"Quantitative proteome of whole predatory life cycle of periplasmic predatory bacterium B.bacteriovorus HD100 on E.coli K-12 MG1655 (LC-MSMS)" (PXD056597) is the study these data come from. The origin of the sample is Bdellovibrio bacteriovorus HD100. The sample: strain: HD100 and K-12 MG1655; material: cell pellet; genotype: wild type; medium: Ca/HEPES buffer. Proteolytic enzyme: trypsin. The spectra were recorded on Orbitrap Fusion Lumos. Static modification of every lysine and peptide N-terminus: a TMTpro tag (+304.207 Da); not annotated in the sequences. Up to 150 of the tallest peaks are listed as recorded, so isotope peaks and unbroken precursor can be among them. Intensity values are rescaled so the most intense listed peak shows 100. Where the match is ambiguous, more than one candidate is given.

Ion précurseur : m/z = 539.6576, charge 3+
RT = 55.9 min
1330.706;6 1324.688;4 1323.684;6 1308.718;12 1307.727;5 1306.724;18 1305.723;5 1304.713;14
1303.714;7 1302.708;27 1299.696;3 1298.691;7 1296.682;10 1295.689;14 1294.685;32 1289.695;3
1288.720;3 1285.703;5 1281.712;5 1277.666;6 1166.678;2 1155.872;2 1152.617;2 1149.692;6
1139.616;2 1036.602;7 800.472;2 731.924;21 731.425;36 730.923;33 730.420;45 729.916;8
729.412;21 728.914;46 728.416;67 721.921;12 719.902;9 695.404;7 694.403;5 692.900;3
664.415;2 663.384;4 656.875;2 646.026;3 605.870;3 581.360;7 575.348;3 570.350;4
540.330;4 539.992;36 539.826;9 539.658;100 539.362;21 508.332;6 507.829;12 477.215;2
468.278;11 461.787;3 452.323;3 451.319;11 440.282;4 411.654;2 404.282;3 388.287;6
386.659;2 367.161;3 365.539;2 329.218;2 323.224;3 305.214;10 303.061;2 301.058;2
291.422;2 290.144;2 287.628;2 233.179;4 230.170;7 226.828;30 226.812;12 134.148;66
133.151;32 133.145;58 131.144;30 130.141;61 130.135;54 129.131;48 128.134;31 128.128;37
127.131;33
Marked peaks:
539.658	prec(3+)
134.148	reporter ion
130.141	reporter ion
133.145	reporter ion
130.135	reporter ion
129.131	reporter ion
128.128	reporter ion
539.992	prec(3+)+i
127.131	reporter ion
133.151	reporter ion
128.134	reporter ion
131.144	reporter ion
721.921	b7(2+)
468.278	b1
305.214	intact tag
581.360	b2
695.404	b3
1036.602	y6
1149.692	y7
540.330	prec(3+)+2i
440.282	a1
575.348	y7(2+)
461.787	y5(2+)
664.415	b6(2+)
290.144	y2
Possible sequences:
* YLNSLKDR | very likely, 90%
PTMs: only the fixed ones
Formula: C60[13C]14H123N15[15N]4O20
Error: -2.0 ppm
Matched intensity: 50%
Backbone bonds with an ion: 5 of 7
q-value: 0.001
Protein: Ribonuclease Y 1 (rny1, Q6MNQ3)
Protein's organism: Bdellovibrio bacteriovorus
Residues whose order the peaks leave open: S4-K6